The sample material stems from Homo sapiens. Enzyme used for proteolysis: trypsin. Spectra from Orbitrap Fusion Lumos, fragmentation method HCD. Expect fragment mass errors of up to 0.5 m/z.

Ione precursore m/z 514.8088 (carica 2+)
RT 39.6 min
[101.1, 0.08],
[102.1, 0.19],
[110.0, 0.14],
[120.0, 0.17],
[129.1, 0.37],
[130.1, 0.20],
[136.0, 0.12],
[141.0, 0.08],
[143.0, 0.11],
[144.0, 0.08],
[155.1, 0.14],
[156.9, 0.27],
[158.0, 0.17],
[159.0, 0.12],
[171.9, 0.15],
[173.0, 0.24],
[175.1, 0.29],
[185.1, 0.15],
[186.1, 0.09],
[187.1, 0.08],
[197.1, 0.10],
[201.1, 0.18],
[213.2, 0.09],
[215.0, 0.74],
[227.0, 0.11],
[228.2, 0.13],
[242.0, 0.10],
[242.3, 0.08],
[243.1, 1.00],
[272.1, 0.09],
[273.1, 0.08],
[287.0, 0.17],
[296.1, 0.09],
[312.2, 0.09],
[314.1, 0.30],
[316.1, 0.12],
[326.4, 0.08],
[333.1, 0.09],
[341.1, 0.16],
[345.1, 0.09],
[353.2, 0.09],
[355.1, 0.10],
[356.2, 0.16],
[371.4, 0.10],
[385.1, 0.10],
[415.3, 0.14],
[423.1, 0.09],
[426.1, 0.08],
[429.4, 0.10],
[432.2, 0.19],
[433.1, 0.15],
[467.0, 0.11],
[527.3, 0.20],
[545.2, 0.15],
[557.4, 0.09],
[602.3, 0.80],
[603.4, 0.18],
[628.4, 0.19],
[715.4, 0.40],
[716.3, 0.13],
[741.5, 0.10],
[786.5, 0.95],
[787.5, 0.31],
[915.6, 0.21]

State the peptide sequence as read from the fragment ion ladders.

The precursor m/z of 514.8088 at charge 2+ translates to a neutral mass of 1027.603 Da.

Stepping through the y ions from the C-terminus, beginning from water plus a proton (19.018):
y1 175.1: +156.1 = R
y3 333.1: +158.0 = possibly A + S, or G + T (order not shown)
y4 432.2: +99.1 = V
y5 545.2: +113.0 = L/I
y6 602.3: +57.1 = G
y7 715.4: +113.1 = L/I
y8 786.5: +71.1 = A
y9 915.6: +129.1 = E
End of the y ladder to MH+: 113.0 = L/I

In the b series, reading runs from the N-terminus and begins at a proton (1.007):
b2 243.1: +242.1 = possibly E + L/I, or K/Q + N (order not shown)
b3 314.1: +71.0 = A

The steps fix LEALGLV[158.0 Da]R, where a mass stands for residues that they leave open. L stands for leucine or isoleucine, which have the same mass.

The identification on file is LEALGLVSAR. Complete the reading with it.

The gap of 158.0 is SA, calculated 158.069.
Calculated mass 1027.603 Da; observed 1027.603 Da.

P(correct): 99%
Ions assigned:
ion	m/z
y1	175.1
a2	215.0
b2	243.1
b3-H2O	296.1
b3	314.1
y3-NH3	316.1
y3	333.1
y4	432.2
y5-H2O	527.3
y5	545.2
y6	602.3
y6 M+1	603.4
y7	715.4
y7 M+1	716.3
y8	786.5
y8 M+1	787.5
y9	915.6